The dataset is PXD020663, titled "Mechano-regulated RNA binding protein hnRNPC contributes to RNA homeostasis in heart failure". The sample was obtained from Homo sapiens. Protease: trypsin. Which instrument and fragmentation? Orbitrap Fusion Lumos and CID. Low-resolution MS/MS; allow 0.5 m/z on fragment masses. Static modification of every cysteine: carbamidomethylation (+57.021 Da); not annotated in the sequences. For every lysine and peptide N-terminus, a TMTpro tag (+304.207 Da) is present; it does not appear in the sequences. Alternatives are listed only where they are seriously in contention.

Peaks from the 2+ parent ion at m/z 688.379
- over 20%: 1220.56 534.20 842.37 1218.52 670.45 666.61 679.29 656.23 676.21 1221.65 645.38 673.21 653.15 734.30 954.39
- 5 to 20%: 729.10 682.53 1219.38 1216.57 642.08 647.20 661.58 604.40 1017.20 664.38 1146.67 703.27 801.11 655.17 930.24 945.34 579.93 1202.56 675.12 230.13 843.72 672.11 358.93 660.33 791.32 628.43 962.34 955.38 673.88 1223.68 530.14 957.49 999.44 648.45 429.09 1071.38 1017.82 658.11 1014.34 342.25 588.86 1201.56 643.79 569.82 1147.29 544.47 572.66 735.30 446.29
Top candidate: GGDISPVSPSR (99%)
PTMs: only the fixed ones | Elemental formula: C52[13C]7H99N15[15N]2O20 | Share of listed intensity explained: 34% | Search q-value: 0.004 | Observed mass: 1374.743 Da | Order not fixed by the main ion series: P6-V7, P9-S10
Fragment matches: 358.93 = y3; 446.29 = y4; 642.08 = y6; 729.10 = y7; 842.37 = y8; 957.49 = y9; 1014.34 = y10; 534.20 = b3; 647.20 = b4; 734.30 = b5; 930.24 = b7; 1017.20 = b8; 1201.56 = b10; 429.09 = y4-NH3; 999.44 = b8-H2O; 679.29 = parent-H2O++; 735.30 = b5 iso1